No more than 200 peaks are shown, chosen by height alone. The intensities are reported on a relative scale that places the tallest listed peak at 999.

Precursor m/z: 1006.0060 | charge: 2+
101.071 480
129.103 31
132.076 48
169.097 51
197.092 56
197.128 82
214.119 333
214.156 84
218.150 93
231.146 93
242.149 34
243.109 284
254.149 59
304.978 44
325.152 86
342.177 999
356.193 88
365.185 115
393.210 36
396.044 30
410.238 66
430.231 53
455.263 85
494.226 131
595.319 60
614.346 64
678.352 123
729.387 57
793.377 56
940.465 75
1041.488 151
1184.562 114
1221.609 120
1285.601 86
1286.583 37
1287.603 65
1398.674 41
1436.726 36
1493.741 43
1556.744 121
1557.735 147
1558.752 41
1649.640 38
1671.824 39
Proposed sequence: VNQIGTLTE[Methyl]TFDAIEM[Oxidation]AK
Confidence in the match: probable, 90%
Could also be: none close
Modified residues: methylation on E9 and oxidation on M16; Calculated monoisotopic mass: 2009.9980 Da; Precursor mass error: -0.3 ppm; Bonds covered: 12 of 17; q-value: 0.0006; From protein: Enolase (eno, P37869); Protein's organism: Bacillus subtilis; Order taken from the database: V1-N2, G5-T6, T10-F11, A13-I14, A17-K18
Assigned peaks: 101.071 (Q immonium) | 129.103 (y1-H2O) | 197.092 (b2-NH3) | 214.119 (b2) | 214.156 (internal-QI-CO) | 218.150 (y2) | 242.149 (internal-QI) | 243.109 (internal-NQ) | 325.152 (b3-NH3) | 342.177 (b3) | 356.193 (internal-NQI) | 365.185 (y3) | 430.231 (y4-CH4SO) | 455.263 (b4) | 494.226 (y4) | 595.319 (b6-H2O) | 614.346 (y6-CH4SO) | 678.352 (y6) | 793.377 (y7) | 1041.488 (y9) | 1184.562 (y10) | 1285.601 (y11) | 1398.674 (y12) | 1556.744 (y14) | 1557.735 (y14+i)

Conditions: The material is from Bacillus subtilis subsp. subtilis str. 168. Experimental condition: strain: 168. The peptides come from proteins digested with trypsin. The spectra were recorded on Q Exactive.